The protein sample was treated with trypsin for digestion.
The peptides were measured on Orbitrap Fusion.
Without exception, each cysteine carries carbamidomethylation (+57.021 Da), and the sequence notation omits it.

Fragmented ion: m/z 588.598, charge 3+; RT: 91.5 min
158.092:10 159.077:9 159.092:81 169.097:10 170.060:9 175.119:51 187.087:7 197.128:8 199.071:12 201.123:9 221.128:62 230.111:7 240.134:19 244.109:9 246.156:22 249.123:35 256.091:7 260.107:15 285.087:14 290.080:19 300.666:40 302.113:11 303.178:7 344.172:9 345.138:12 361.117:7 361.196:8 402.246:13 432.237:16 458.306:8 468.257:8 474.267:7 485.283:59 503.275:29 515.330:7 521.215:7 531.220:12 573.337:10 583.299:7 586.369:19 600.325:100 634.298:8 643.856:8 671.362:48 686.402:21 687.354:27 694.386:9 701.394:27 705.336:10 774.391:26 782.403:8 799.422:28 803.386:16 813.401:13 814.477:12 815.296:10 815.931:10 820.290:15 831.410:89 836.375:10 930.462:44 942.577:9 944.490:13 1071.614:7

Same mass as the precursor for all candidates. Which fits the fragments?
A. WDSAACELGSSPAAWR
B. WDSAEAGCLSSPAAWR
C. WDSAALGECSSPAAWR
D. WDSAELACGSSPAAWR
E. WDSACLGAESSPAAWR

The answer is A, WDSAACELGSSPAAWR.

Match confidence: confident, 99%
Annotated peaks:
y1-NH3 158.092
internal SA 159.077
immonium W 159.092
internal PA 169.097
y1 175.119
internal SAA 230.111
internal PAA 240.134
internal CE 290.080
y5 2+ 300.666
b2 302.113
y2-NH3 344.172
internal DSAA 345.138
internal ACE 361.117
y2 361.196
y3 432.237
y4 503.275
b5 531.220
y5-NH3 583.299
y5 600.325
y6 687.354
y7 774.391
y8-H2O 813.401
b7 820.290
y8 831.410
y9 944.490
Likely co-fragmented peptide: MGWTSQEKLDAIVQR, charge 3, m/z 587.97; its peaks: y2 303.178, y3 402.246, y4 515.330, y5 586.369, y6 701.394, y7 814.477, y8 942.577, y9 1071.614